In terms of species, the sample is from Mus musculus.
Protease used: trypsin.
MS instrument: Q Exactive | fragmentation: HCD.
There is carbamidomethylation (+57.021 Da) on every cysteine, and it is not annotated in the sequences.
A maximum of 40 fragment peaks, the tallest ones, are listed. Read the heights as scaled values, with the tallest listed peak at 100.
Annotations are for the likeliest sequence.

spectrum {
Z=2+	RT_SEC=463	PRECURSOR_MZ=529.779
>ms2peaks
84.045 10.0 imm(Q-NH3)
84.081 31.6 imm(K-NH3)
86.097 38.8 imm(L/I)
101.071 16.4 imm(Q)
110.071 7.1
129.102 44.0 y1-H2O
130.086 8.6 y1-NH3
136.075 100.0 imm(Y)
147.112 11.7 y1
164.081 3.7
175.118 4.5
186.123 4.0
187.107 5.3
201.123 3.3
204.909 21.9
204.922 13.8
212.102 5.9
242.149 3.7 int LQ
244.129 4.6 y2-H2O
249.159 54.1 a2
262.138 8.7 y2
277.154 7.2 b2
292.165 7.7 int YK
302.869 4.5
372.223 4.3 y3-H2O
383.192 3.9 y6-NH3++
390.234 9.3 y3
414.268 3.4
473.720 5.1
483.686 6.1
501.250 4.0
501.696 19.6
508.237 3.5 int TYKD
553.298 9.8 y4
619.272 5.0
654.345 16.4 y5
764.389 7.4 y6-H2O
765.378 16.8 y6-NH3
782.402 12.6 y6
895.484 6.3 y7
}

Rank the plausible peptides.
YLQTYKDK
Confidence in the match: 99%